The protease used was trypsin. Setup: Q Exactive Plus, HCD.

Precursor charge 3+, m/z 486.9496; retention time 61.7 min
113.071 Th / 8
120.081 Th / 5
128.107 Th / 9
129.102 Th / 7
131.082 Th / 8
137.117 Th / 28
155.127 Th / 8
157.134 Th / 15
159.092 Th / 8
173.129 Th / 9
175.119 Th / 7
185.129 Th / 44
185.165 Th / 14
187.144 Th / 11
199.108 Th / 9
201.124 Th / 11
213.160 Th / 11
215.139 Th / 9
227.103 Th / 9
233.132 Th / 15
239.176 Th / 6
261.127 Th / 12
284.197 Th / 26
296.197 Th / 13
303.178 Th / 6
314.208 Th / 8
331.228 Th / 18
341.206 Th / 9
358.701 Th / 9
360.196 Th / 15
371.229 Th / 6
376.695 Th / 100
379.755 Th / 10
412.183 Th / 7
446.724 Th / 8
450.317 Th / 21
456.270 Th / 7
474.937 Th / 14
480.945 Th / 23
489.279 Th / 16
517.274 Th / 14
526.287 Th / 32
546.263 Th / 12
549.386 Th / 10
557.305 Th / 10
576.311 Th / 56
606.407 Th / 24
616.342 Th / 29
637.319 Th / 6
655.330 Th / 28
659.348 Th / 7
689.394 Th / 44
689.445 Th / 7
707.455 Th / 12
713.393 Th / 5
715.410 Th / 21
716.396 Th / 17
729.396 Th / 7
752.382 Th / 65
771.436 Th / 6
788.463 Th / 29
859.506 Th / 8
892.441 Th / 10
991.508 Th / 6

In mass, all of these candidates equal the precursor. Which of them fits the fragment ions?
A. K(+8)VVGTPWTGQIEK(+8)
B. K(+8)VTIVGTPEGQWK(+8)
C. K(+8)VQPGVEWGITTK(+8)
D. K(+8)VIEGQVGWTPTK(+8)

Option B: K(+8)VTIVGTPEGQWK(+8). Matching b and y ions: 1 for A, 10 for B, 2 for C and 1 for D.

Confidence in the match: very strong
Peak labels: y6++ 376.695 | y6 752.382 | y4 526.287 | y5 655.330 | y1-H2O 137.117 | b6 606.407 | parent-H2O+++ 480.945 | b4 450.317 | int VTI-H2O 296.197 | b7 707.455 | b5 549.386 | y8-H2O 892.441 | y2 341.206 | y1 155.127 | int VTI 314.208 | Imm-W 159.092 | y8-H2O++ 446.724 | int PEGQ 412.183 | b7-H2O 689.445 | int TIVG 371.229 | y9-H2O 991.508 | y5-H2O 637.319